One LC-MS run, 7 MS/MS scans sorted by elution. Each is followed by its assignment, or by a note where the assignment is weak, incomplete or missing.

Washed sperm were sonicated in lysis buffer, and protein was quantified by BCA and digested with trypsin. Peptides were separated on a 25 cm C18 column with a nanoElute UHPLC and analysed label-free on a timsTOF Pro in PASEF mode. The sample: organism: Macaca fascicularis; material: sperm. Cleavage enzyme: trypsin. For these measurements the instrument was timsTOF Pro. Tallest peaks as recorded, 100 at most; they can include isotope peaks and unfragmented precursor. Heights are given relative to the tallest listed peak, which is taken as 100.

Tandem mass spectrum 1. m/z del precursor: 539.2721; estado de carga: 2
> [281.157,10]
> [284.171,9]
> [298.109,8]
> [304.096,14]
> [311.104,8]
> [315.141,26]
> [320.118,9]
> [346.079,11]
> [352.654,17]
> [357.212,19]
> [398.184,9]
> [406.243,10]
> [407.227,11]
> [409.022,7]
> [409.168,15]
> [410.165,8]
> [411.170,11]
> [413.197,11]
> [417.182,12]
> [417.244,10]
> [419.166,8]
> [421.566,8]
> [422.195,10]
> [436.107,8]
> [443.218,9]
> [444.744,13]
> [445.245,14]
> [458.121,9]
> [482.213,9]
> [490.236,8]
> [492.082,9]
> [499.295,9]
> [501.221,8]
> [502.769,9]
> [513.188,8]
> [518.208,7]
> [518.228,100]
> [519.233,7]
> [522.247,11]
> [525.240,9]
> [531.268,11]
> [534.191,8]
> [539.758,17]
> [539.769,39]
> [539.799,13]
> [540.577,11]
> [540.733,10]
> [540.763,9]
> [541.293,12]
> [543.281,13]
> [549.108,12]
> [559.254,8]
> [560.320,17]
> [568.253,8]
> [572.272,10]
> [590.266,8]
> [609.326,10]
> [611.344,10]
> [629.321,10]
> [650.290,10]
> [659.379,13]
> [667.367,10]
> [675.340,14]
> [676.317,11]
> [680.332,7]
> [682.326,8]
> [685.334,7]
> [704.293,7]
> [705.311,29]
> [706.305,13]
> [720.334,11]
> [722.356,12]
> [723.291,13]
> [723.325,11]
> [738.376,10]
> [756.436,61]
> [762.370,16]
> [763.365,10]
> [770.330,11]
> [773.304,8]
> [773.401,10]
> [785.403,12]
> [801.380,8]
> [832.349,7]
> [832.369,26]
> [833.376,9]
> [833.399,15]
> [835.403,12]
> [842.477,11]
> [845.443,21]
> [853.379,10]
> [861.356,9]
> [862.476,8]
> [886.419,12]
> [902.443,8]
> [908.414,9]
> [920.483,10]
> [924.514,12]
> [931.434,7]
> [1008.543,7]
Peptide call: HS(-18.01)DPVWQVK, weak, 45%; HSD(-18.01)PVWQVK, weak, 45%
Precursor neutral mass: 1076.530 Da
Fragment matches (top candidate):
352.654 → b6^2
357.212 → y3-NH3
419.166 → b4
490.236 → a5
518.228 → b5
519.233 → b5 isotope
543.281 → y4-NH3
560.320 → y4
659.379 → y5
756.436 → y6
832.369 → b7
833.376 → b7 isotope
931.434 → b8

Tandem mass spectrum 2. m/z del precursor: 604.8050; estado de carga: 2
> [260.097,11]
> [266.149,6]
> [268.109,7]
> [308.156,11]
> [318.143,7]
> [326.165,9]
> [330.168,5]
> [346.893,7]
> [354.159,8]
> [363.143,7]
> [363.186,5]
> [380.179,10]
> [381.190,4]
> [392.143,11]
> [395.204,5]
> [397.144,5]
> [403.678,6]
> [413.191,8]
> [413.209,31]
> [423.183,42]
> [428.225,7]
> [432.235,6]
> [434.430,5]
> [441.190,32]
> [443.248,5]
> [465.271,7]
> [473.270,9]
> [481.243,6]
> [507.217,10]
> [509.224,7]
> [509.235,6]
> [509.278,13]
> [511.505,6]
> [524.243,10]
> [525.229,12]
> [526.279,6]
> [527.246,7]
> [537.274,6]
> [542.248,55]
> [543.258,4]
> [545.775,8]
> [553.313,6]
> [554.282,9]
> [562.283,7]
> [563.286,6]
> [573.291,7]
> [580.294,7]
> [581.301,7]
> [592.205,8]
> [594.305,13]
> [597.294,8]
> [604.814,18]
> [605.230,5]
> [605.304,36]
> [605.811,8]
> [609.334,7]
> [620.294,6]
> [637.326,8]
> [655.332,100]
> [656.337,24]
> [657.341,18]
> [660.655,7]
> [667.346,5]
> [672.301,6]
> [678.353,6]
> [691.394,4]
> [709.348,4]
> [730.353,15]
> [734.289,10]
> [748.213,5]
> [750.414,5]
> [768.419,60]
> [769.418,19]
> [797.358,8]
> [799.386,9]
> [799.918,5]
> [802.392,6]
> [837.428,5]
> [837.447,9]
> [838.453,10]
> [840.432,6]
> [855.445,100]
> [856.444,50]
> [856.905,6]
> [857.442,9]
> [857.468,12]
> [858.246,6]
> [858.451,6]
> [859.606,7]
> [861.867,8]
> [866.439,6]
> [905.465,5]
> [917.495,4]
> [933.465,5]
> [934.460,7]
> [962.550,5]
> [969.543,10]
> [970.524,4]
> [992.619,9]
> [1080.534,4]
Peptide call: (-18.01)-EEISLLEHEK, moderate, 75%
Precursor neutral mass: 1207.595 Da
Fragment matches:
326.165 → a3
354.159 → b3
395.204 → y3-H2O
413.209 → y3
423.183 → b4-H2O
428.225 → y7^2
441.190 → b4
524.243 → y4-H2O
525.229 → y4-NH3
526.279 → a5
542.248 → y4
554.282 → b5
637.326 → y5-H2O
655.332 → y5
656.337 → y5 isotope
657.341 → y5 2nd isotope
667.346 → b6
750.414 → y6-H2O
768.419 → y6
769.418 → y6 isotope
837.447 → y7-H2O
838.453 → y7-H2O isotope
855.445 → y7
856.444 → y7 isotope
857.442 → y7 2nd isotope
858.451 → y7 3rd isotope
905.465 → a8
933.465 → b8
1080.534 → y9-NH3

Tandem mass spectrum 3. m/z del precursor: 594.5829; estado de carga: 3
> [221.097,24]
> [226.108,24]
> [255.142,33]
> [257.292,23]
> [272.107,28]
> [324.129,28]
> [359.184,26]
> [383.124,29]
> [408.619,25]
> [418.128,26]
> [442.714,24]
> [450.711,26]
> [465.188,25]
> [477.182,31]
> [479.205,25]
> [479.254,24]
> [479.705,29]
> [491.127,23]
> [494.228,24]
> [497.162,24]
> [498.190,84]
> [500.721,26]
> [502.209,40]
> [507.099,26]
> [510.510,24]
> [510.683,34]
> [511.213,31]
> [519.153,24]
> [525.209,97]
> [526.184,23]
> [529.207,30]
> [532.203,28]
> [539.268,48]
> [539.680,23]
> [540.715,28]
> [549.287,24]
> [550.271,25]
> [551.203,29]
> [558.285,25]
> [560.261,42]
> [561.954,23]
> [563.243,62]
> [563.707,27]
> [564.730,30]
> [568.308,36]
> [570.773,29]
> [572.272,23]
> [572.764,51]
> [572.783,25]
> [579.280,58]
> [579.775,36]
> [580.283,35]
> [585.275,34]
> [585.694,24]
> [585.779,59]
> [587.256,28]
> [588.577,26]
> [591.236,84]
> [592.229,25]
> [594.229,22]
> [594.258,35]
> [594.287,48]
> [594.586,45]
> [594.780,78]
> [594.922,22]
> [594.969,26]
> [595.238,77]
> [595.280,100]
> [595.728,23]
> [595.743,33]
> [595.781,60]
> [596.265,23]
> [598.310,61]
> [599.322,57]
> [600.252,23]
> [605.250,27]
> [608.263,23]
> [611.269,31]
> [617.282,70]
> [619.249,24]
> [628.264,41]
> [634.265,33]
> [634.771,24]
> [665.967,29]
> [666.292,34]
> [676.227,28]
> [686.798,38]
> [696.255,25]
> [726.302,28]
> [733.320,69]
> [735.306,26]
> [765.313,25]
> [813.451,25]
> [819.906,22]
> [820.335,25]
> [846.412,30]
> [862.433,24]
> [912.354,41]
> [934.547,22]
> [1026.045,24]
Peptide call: GSEHSLDGEHFAMEVH, weak, 60%
Precursor neutral mass: 1780.727 Da
Fragment matches:
255.142 → y2
498.190 → b5
525.209 → b10^2
588.577 → p-H2O^3
594.586 → p^3
594.922 → p^3 isotope
611.269 → b6
634.265 → b12^2
634.771 → b12^2 isotope
726.302 → b7
733.320 → y6
765.313 → b8-H2O
912.354 → b9

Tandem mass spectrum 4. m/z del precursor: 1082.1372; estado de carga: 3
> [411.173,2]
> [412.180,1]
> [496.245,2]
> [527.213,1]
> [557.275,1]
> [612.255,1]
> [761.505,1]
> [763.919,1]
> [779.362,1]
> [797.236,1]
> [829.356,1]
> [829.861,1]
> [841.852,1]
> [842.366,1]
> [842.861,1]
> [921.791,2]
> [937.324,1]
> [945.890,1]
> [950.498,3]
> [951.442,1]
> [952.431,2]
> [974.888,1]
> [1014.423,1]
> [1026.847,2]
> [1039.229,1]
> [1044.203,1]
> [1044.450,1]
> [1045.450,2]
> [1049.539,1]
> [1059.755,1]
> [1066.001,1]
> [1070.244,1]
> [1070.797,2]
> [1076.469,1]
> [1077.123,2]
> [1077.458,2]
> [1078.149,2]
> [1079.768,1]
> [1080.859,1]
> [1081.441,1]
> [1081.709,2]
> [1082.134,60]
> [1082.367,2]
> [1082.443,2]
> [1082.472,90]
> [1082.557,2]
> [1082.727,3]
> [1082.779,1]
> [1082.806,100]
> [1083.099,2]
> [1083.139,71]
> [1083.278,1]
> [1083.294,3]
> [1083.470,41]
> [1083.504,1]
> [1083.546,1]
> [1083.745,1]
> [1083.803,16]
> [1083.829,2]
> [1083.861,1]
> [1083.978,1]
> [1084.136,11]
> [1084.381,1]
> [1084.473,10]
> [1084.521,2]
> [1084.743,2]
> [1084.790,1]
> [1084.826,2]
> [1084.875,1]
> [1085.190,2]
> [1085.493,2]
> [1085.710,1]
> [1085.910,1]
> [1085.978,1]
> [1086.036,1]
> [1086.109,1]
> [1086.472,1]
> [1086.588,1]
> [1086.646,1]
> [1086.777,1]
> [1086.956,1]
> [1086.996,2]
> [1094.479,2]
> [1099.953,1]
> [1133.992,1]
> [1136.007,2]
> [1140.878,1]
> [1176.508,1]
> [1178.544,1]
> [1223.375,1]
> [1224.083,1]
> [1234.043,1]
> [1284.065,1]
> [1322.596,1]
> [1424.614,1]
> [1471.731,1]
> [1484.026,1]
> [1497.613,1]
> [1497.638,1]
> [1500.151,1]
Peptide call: LHC(+57.02)NSAC(+57.02)LTNTIHC(+57.02)PEEASVGNPEGAFMK, very weak, 35%; LHC(+57.02)NTAC(+57.02)LTNSIHC(+57.02)PEEASVGNPEGAFMK, very weak, 10%
Precursor neutral mass: 3243.390 Da
Fragment matches (top candidate):
411.173 → b3
496.245 → y4
612.255 → b5
779.362 → y7
841.852 → b14^2
945.890 → b16-H2O^2
1076.469 → p-NH3^3
1082.134 → p^3
1082.472 → p^3 isotope
1085.493 → y20-H2O^2
1085.978 → y20-NH3^2
1086.472 → y20-NH3^2 isotope
1094.479 → y20^2
1136.007 → y21-H2O^2
1176.508 → b21^2
1497.638 → y27^2

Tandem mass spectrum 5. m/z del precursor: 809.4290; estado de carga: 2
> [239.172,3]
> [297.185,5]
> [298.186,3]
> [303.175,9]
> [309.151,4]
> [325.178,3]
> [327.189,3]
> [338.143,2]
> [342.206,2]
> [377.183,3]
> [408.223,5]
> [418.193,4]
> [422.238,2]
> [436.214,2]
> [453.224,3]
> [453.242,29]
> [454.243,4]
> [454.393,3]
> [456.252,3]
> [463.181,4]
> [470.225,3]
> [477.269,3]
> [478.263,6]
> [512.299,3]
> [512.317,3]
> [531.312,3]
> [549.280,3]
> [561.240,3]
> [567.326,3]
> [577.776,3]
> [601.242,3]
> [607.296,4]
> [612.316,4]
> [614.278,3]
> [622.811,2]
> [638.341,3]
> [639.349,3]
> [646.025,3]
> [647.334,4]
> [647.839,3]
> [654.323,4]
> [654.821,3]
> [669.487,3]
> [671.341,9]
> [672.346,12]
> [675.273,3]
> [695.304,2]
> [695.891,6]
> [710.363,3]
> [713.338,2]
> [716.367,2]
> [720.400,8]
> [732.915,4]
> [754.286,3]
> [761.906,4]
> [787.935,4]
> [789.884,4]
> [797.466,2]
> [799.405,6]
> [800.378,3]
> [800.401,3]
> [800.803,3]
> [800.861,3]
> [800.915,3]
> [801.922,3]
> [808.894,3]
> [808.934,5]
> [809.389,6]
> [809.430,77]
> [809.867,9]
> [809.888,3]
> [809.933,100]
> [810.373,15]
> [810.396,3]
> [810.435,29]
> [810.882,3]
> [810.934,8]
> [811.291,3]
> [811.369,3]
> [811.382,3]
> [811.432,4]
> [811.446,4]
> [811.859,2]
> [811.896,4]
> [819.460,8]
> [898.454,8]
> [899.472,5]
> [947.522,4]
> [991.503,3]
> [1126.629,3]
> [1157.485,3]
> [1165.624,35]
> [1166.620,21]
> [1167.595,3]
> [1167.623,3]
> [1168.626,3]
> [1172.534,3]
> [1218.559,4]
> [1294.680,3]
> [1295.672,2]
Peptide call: PGAVQPGLVQPGVDQR, strong, 90%
Theoretical neutral mass: 1616.8635 Da; Bonds covered: 5 of 15; Precursor neutral mass: 1616.843 Da
Fragment matches:
303.175 → y2
436.214 → b5-NH3
453.242 → b5
454.243 → b5 isotope
638.341 → y12-H2O^2
654.323 → y6-NH3
671.341 → y6
720.400 → b8
799.405 → y7
800.401 → y7 isotope
800.915 → p-NH3^2
809.430 → p^2
809.933 → p^2 isotope
810.435 → p^2 2nd isotope
810.934 → p^2 3rd isotope
819.460 → b9
947.522 → b10
1165.624 → y11
1166.620 → y11 isotope
1167.623 → y11 2nd isotope
1168.626 → y11 3rd isotope

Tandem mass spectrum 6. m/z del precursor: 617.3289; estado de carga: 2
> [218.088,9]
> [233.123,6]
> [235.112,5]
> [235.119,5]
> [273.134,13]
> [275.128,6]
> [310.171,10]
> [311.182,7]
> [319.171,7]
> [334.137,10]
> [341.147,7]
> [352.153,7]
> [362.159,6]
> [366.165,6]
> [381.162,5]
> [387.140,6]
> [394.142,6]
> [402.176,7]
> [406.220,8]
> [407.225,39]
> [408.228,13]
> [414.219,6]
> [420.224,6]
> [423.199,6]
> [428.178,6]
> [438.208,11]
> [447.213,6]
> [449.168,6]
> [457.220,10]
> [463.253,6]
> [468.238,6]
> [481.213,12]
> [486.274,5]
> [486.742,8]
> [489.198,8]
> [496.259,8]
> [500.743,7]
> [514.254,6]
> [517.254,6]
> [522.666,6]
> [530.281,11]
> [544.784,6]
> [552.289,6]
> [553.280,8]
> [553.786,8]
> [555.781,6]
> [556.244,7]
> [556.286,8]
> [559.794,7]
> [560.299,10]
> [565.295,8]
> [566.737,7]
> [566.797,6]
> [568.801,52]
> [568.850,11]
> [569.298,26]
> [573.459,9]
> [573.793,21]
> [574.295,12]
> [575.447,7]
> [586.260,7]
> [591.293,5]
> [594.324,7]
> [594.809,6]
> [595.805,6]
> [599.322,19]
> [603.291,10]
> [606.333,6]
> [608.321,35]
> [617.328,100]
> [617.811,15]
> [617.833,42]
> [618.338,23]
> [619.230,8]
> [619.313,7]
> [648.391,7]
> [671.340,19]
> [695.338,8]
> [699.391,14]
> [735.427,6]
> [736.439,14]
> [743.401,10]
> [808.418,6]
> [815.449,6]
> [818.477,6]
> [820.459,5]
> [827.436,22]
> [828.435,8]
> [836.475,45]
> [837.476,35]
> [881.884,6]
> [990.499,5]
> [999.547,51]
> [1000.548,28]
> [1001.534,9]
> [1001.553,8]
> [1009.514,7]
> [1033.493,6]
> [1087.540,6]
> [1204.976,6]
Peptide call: PHYTSLKPYK, very strong, 99%
Theoretical neutral mass: 1232.6554 Da; Bonds covered: 8 of 9; Precursor neutral mass: 1232.643 Da
Fragment matches:
235.119 → b2
310.171 → y2
402.176 → int(HYT)
407.225 → y3
408.228 → y3 isotope
414.219 → b7^2
481.213 → b4-H2O
559.794 → y9-H2O^2
560.299 → y9-NH3^2
568.801 → y9^2
569.298 → y9^2 isotope
586.260 → b5
608.321 → p-H2O^2
617.328 → p^2
617.833 → p^2 isotope
618.338 → p^2 2nd isotope
648.391 → y5
735.427 → y6
818.477 → y7-H2O
827.436 → b7
828.435 → b7 isotope
836.475 → y7
837.476 → y7 isotope
999.547 → y8
1000.548 → y8 isotope
1001.553 → y8 2nd isotope
1087.540 → b9

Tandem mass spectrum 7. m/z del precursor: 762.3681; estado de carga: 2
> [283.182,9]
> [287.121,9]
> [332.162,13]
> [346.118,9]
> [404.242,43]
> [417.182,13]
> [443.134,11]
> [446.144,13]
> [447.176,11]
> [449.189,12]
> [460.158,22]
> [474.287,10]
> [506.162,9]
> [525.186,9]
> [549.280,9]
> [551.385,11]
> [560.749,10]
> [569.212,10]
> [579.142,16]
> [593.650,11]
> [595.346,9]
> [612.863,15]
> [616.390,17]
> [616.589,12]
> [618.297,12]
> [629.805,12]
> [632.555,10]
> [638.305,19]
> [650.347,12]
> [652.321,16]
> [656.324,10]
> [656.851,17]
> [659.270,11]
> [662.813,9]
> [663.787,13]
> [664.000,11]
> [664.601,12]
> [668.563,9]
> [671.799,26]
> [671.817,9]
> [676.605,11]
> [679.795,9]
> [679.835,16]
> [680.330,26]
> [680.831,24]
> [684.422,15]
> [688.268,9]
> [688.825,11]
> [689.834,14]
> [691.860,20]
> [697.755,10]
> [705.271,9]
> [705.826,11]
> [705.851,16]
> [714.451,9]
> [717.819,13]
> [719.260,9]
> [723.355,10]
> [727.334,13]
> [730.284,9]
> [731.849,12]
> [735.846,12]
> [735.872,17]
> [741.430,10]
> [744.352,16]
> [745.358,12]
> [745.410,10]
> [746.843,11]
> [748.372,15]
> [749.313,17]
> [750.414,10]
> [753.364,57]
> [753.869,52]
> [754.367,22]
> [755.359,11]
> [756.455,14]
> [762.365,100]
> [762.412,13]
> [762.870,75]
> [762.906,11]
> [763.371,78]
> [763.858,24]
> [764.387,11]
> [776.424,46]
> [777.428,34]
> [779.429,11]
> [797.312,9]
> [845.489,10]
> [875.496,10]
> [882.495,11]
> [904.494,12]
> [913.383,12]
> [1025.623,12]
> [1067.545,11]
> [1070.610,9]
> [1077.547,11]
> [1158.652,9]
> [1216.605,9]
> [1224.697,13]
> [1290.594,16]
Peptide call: FTTD(-18.01)DSVC(+57.02)VLGISK, very weak, 15%; FTT(-18.01)DDSVC(+57.02)VLGISK, very weak, 15%; FT(-18.01)TDDSVC(+57.02)VLGISK, very weak, 10%
Precursor neutral mass: 1522.722 Da
Fragment matches (top candidate):
332.162 → b3-H2O
404.242 → y4
447.176 → b4
616.390 → y6
629.805 → y12-NH3^2
638.305 → y12^2
679.835 → y13-H2O^2
680.330 → y13-NH3^2
680.831 → y13-NH3^2 isotope
688.825 → y13^2
730.284 → b7-H2O
753.364 → p-H2O^2
753.869 → p-H2O^2 isotope
754.367 → p-H2O^2 2nd isotope
762.365 → p^2
762.870 → p^2 isotope
763.371 → p^2 2nd isotope
776.424 → y7
777.428 → y7 isotope
875.496 → y8
1077.547 → y10
1290.594 → b12